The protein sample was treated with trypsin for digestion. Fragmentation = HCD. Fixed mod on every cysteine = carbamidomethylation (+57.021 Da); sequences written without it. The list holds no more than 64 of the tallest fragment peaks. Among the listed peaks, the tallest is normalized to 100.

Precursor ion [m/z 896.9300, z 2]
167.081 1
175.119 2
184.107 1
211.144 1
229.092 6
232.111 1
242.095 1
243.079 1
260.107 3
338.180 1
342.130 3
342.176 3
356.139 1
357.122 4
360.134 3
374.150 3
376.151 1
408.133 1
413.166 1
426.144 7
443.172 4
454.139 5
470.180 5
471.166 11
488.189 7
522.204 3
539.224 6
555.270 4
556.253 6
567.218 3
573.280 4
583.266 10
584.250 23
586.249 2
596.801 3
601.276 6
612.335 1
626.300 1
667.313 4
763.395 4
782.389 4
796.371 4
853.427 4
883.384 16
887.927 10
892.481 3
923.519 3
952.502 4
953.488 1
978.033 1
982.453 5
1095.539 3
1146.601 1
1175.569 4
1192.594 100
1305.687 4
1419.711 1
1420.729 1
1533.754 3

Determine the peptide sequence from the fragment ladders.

The precursor at m/z 896.9300, charge 2+, has a neutral mass of 1791.845 Da.

Take water plus a proton (19.018) as the start and read the y series from the C-terminus:
y1 175.119: +156.101 = R
y2 338.180: +163.061 = Y
y(n) 667.313: +329.133 = unidentified residues
y(n) 796.371: +129.058 = E
y(n) 883.384: +87.013 = S
y(n) 982.453: +99.069 = V
y(n) 1095.539: +113.086 = L/I
y(n) 1192.594: +97.055 = P
y(n) 1305.687: +113.093 = L/I
y(n) 1419.711: +114.024 = N
y(n) 1533.754: +114.043 = N
Step from the last y ion to MH+: 259.10 = perhaps C(+57.02) + V, or M + Q (order unknown)

Stepping through the b ions from the N-terminus, beginning from a proton (1.007):
b2 260.107: +259.100 = perhaps C(+57.02) + V, or M + Q (order unknown)
b3 374.150: +114.043 = N
b4 488.189: +114.039 = N
b5 601.276: +113.087 = L/I

These steps get as far as [gap 259.100]NNLPLVSE[gap 329.133]YR, leaving the gaps open. L is written for L/I.

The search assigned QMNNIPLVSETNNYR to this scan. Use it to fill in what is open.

QM accounts for the 259.100 gap (calc. 259.099).
TNN accounts for the 329.133 gap (calc. 329.134).
Total: 1791.857 Da calculated, 1791.845 Da from the precursor.

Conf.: 99%
Assigned peaks: {"y1": 175.119, "int(IP)": 211.144, "int(NN)": 229.092, "a2": 232.111, "b2-H2O": 242.095, "b2-NH3": 243.079, "b2": 260.107, "y2": 338.180, "int(NNI)": 342.176, "b3-H2O": 356.139, "b3-NH3": 357.122, "int(MNN)": 360.134, "b3": 374.150, "b4-H2O": 470.180, "b4-NH3": 471.166, "b4": 488.189, "a5": 573.280, "b5-H2O": 583.266, "b5-NH3": 584.250, "y10++": 596.801, "b5": 601.276, "y5": 667.313, "y6": 796.371, "y7": 883.384, "prec-H2O++": 887.927, "b8-H2O": 892.481, "y8": 982.453, "y9": 1095.539, "y10-NH3": 1175.569, "y10": 1192.594, "y11": 1305.687, "y12": 1419.711, "y13": 1533.754}